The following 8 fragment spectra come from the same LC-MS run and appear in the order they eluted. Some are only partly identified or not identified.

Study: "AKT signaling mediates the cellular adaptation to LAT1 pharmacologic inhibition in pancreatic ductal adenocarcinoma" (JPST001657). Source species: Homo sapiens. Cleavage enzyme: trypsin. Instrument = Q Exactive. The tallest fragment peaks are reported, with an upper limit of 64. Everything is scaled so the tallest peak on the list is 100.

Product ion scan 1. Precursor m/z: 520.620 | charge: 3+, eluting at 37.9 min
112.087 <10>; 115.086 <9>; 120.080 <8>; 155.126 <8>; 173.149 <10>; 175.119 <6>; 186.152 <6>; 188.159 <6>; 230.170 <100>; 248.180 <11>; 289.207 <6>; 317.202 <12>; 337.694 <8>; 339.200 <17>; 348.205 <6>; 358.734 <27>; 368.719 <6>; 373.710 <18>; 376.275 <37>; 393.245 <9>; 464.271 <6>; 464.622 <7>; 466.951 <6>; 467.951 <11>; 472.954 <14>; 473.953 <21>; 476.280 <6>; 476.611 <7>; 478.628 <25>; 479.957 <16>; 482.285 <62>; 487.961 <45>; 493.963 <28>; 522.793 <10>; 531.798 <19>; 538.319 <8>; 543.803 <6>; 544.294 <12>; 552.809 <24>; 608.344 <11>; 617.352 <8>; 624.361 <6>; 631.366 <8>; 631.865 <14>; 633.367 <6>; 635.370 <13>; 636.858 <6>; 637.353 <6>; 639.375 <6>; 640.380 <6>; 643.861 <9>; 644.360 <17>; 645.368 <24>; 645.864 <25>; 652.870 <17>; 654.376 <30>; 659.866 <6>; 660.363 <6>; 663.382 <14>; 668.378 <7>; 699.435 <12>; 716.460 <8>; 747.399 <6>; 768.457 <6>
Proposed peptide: [TMT6plex]-SFGRS[Phospho]PSRK[TMT6plex]
Confidence: secure, 99%
Mods: a TMT 6/10/11-plex tag on the N-terminus, phosphorylation on S5 and a TMT 6/10/11-plex tag on K9 | Elemental formula: C59[13C]8H113N18[15N]2O20P | Protein match: Zinc finger C3H1 domain-containing protein (ZFC3H1, O60293) | Order not shown by the fragments: G3-R4, P6-R8
Labelled peaks:
ion	m/z
Imm-R-NH3	112.087
Imm-F	120.080
tag ion	230.170
a1	289.207
b1	317.202
b4(2+)	339.200
y4(2+)	358.734
b5-H3PO4(2+)	373.710
y1	376.275
y5-H3PO4(2+)	393.245
b2	464.271
precursor-H3PO4(3+)	487.961
b8-H3PO4(2+)	543.803
b4-NH3	660.363
y4-NH3	699.435
y4	716.460

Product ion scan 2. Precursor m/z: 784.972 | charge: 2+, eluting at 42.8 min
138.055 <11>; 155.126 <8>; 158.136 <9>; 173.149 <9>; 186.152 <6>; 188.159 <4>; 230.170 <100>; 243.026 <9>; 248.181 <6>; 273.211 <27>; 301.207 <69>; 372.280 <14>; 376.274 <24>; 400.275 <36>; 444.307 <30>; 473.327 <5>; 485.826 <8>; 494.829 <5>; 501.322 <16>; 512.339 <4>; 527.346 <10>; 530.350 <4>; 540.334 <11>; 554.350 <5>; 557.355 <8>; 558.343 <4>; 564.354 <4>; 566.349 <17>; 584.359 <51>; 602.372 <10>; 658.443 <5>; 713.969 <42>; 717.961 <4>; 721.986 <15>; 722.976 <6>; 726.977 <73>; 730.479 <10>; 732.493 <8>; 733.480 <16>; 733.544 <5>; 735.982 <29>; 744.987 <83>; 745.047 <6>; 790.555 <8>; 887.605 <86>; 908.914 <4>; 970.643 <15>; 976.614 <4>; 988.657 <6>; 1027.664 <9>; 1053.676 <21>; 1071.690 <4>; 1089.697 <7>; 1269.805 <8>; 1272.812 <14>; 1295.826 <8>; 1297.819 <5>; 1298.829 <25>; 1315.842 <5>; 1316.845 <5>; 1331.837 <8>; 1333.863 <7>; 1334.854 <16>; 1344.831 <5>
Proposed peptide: [TMT6plex]-AVTT[Phospho]PGK[TMT6plex]K[TMT6plex]
Confidence: secure, 99%
Mods: a TMT 6/10/11-plex tag on the N-terminus, phosphorylation on T4, a TMT 6/10/11-plex tag on K7 and a TMT 6/10/11-plex tag on K8 | Elemental formula: C59[13C]12H125N13[15N]3O20P | Protein match: Nucleolin (NCL, P19338) | Order not shown by the fragments: G6-K7
Labelled peaks:
ion	m/z
tag ion	230.170
a1	273.211
b1	301.207
a2	372.280
y1	376.274
b2	400.275
y4(2+)	444.307
a3	473.327
y5-H3PO4(2+)	485.826
b3	501.322
int. PGK[TMT6plex]	512.339
b4-H3PO4	584.359
precursor-H3PO4(2+)	735.982
y3	790.555
y4	887.605
y5-H3PO4	970.643
y6-H3PO4	1071.690

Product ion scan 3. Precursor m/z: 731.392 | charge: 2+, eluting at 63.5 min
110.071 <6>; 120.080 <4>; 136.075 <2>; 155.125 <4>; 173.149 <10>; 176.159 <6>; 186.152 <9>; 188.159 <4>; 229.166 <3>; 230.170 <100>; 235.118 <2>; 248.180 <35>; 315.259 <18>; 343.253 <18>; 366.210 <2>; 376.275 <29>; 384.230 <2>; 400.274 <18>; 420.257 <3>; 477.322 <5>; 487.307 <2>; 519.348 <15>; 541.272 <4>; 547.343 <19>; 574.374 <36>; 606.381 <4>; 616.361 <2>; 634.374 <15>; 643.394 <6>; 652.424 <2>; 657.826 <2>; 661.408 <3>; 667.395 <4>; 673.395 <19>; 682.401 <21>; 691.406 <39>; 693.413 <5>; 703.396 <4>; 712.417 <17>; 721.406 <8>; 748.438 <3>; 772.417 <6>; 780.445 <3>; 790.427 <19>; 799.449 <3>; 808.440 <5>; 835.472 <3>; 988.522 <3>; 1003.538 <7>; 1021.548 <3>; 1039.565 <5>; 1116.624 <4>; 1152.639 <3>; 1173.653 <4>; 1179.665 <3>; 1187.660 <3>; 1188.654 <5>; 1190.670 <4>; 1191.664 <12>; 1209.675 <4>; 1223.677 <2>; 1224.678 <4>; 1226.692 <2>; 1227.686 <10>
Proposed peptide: [TMT6plex]-LGFSSS[Phospho]PTK[TMT6plex]
Confidence: probable, 90%
Mods: a TMT 6/10/11-plex tag on the N-terminus, phosphorylation on S6 and a TMT 6/10/11-plex tag on K9 | Elemental formula: C57[13C]8H107N12[15N]2O21P | Protein match: Protein AHNAK2 (AHNAK2, Q8IVF2) | Order not shown by the fragments: none
Labelled peaks:
ion	m/z
Imm-F	120.080
tag ion	230.170
a1	315.259
b1	343.253
y1	376.275
b2	400.274
y2	477.322
a3	519.348
b3	547.343
y3	574.374
a4	606.381
b4-H2O	616.361
b4	634.374
y4-H3PO4	643.394
precursor-H3PO4(2+)	682.401
a5	693.413
b5-H2O	703.396
b5	721.406
b6-H3PO4	790.427
b8-H3PO4	988.522
y8-H3PO4	1021.548

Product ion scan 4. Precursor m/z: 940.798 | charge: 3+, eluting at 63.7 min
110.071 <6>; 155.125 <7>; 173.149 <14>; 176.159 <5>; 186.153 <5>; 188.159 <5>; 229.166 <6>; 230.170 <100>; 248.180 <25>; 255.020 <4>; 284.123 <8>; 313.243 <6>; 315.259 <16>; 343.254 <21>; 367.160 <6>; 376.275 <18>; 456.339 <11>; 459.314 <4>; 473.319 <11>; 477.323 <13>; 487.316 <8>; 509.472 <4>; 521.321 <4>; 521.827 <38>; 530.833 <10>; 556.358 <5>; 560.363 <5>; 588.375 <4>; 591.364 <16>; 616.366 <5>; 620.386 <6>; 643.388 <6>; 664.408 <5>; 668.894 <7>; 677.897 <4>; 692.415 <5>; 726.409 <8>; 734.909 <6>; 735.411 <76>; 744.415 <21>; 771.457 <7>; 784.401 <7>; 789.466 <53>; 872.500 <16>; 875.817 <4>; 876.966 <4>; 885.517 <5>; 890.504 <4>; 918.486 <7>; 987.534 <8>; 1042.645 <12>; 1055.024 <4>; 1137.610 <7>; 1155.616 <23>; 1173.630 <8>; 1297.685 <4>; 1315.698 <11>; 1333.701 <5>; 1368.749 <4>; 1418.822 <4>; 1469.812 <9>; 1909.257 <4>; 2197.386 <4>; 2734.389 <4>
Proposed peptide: [TMT6plex]-ILC[Carbamidomethyl]K[TMT6plex]S[Phospho]PQSDPADT[Phospho]PTNTK[TMT6plex]
Confidence: uncertain, 60%
Runners-up: [TMT6plex]-ILC[Carbamidomethyl]K[TMT6plex]SPQS[Phospho]DPADT[Phospho]PTNTK[TMT6plex] - outside chance, 35%
The doubt is over which residue is modified.
Protein match: Proliferation marker protein Ki-67 (MKI67, P46013)
Labelled peaks under the best match:
ion	m/z
tag ion	230.170
int. DPA	284.123
a1	315.259
b1	343.254
y1	376.275
b2	456.339
y2-H2O	459.314
y2	477.323
b4(2+)	487.316
b5-H3PO4(2+)	521.827
a3	588.375
y3	591.364
b3	616.366
b8-H3PO4(2+)	677.897
y4	692.415
b9-H3PO4(2+)	735.411
y5-H2O	771.457
b9(2+)	784.401
y5	789.466
y6-H3PO4	872.500
b12-H3PO4(2+)	876.966
y7-H3PO4	987.534
b5-H3PO4	1042.645
y9-H3PO4	1155.616
b9-H3PO4	1469.812

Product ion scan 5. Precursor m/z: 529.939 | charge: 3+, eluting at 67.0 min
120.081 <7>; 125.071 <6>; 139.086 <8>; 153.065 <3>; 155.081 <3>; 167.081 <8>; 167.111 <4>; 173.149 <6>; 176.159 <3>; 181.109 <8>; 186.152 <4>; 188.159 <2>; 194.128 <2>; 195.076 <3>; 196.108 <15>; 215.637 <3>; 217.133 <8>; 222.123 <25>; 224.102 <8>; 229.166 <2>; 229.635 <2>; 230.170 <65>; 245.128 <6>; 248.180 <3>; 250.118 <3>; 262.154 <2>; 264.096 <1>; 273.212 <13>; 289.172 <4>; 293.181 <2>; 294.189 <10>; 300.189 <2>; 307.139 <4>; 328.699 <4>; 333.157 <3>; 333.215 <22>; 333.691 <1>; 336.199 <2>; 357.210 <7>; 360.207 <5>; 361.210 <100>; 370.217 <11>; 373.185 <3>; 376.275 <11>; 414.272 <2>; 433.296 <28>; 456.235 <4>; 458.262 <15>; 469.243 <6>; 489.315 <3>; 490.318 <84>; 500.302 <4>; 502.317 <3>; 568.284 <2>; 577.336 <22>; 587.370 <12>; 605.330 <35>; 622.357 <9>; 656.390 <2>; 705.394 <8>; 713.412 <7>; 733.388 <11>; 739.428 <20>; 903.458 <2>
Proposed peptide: [TMT6plex]-MPFQTS[Phospho]PGGK[TMT6plex]
Confidence: probable, 90%
Runners-up: [TMT6plex]-MPFQT[Phospho]SPGGK[TMT6plex] - outside chance, 5%
The doubt is over which residue is modified.
Mods: a TMT 6/10/11-plex tag on the N-terminus, phosphorylation on S6 and a TMT 6/10/11-plex tag on K10 | Elemental formula: C62[13C]8H113N14[15N]2O21PS | Protein match: Methyl-CpG-binding protein 2 (MECP2, P51608) | Order not shown by the fragments: T5-S6
Labelled peaks under the best match:
ion	m/z
Imm-F	120.081
int. PG	155.081
int. PF-CO	217.133
tag ion	230.170
int. PF	245.128
y4(2+)	294.189
y5-H3PO4(2+)	328.699
a1	333.215
b1	361.210
int. PFQ	373.185
y1	376.275
y2	433.296
b2	458.262
y3	490.318
a3	577.336
y4	587.370
b3	605.330
y5-H3PO4	656.390
a4	705.394
b4	733.388
b6-H3PO4	903.458

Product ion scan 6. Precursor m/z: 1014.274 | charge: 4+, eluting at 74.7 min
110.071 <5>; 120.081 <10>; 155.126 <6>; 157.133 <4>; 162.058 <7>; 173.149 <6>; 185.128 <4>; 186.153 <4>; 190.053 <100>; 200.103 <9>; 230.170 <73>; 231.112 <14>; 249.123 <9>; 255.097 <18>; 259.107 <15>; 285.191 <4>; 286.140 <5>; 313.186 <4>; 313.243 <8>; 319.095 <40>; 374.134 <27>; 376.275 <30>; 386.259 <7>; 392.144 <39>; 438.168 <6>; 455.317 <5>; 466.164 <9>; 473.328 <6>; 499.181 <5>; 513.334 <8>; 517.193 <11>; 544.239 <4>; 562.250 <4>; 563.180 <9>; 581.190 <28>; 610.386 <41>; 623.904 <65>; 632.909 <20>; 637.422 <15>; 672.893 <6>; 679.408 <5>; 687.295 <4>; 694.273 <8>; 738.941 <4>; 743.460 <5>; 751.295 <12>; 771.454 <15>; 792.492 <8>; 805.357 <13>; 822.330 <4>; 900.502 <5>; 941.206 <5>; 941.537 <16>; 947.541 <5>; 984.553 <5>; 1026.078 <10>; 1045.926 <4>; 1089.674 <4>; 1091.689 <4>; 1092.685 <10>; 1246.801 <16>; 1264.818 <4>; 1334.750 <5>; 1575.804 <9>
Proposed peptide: [Acetyl]-M[Oxidation]EFDLGAALEPTSQK[TMT6plex]PGVGAGHGGDPK[TMT6plex]LS[Phospho]PHK[TMT6plex]
Confidence: probable, 90%
Mods: acetylation on the N-terminus, oxidation on M1, a TMT 6/10/11-plex tag on K15, a TMT 6/10/11-plex tag on K27, phosphorylation on S29 and a TMT 6/10/11-plex tag on K32 | Elemental formula: C167[13C]12H285N43[15N]3O56PS | Protein match: Immortalization up-regulated protein (IMUP, Q9GZP8) | Order not shown by the fragments: A8-D25, P26-S29
Labelled peaks:
ion	m/z
Imm-H	110.071
Imm-F	120.081
int. AL-CO	157.133
a1	162.058
int. AL	185.128
b1	190.053
int. GAA	200.103
tag ion	230.170
b2-CH4SO	255.097
int. DLG	286.140
int. LGAA	313.186
b2	319.095
int. EFD-H2O	374.134
y1	376.275
int. EFD	392.144
a3	438.168
int. K[TMT6plex]P	455.317
b3	466.164
y2	513.334
b4-CH4SO	517.193
b4-H2O	563.180
b4	581.190
y3	610.386
y7-H3PO4(2+)	623.904
y7(2+)	672.893
y4-H3PO4	679.408
b6-CH4SO	687.295
b5	694.273
b6	751.295
int. PTSQK[TMT6plex]	771.454
y5-H3PO4	792.492
b7	822.330
y17-H3PO4(2+)	1026.078
y7-H3PO4	1246.801

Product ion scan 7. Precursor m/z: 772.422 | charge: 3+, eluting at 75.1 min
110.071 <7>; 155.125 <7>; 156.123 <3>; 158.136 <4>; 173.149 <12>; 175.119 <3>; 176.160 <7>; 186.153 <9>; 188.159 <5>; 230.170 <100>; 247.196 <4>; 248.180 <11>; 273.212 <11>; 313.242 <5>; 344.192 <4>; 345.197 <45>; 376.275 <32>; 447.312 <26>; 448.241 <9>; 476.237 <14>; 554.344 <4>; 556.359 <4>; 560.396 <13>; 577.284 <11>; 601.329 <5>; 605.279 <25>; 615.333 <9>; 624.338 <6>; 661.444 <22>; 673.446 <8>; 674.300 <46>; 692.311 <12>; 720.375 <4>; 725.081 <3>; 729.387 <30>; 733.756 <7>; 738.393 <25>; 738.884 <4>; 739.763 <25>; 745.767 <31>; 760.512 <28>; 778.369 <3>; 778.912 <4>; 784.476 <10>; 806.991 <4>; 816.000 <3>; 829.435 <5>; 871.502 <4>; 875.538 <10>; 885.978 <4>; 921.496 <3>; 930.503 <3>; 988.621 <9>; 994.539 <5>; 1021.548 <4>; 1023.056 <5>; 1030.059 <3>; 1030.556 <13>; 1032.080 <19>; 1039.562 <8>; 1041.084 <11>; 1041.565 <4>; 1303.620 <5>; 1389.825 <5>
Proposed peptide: [TMT6plex]-DMESPT[Phospho]K[TMT6plex]LDVTLAK[TMT6plex]
Confidence: favoured, 65%
Runners-up: [TMT6plex]-DMES[Phospho]PTK[TMT6plex]LDVTLAK[TMT6plex] - outside chance, 35%
The doubt is over which residue is modified.
Protein match: Microtubule-associated protein 4 (MAP4, P27816)
Labelled peaks under the best match:
ion	m/z
tag ion	230.170
b1	345.197
y1	376.275
y2	447.312
a2	448.241
b2	476.237
y3	560.396
a3	577.284
b3	605.279
b7-H3PO4(2+)	615.333
y4	661.444
y8(2+)	673.446
b4-H2O	674.300
b4	692.311
b9-H3PO4(2+)	729.387
precursor-H3PO4(3+)	739.763
y5	760.512
b9(2+)	778.369
y6	875.538
y7	988.621

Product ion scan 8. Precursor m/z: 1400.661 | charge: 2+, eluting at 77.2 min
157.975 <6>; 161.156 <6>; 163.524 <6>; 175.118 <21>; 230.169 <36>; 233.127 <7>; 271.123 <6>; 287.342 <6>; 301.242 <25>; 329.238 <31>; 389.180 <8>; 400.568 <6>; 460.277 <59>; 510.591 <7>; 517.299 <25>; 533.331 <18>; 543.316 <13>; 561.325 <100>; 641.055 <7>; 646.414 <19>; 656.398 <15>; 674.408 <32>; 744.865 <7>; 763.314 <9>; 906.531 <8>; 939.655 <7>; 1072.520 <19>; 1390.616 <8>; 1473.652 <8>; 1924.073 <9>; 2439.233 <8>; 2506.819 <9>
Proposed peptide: [TMT6plex]-VMTIPYQPM[Oxidation]PASS[Phospho]PVIC[Carbamidomethyl]AGGQDR
Confidence: favoured, 70%
Runners-up: [TMT6plex]-VMTIPY[Phospho]QPM[Oxidation]PASSPVIC[Carbamidomethyl]AGGQDR - outside chance, 10%; [TMT6plex]-VMTIPYQPM[Oxidation]PAS[Phospho]SPVIC[Carbamidomethyl]AGGQDR - outside chance, 10%
The doubt is over which residue is modified.
Protein match: Poly(rC)-binding protein 1 (PCBP1, Q15365)
Labelled peaks under the best match:
ion	m/z
y1	175.118
tag ion	230.169
a1	301.242
b1	329.238
int. PYQ	389.180
b2	460.277
a3	533.331
b3-H2O	543.316
b3	561.325
a4	646.414
b4-H2O	656.398
b4	674.408
y7	763.314
y10	1072.520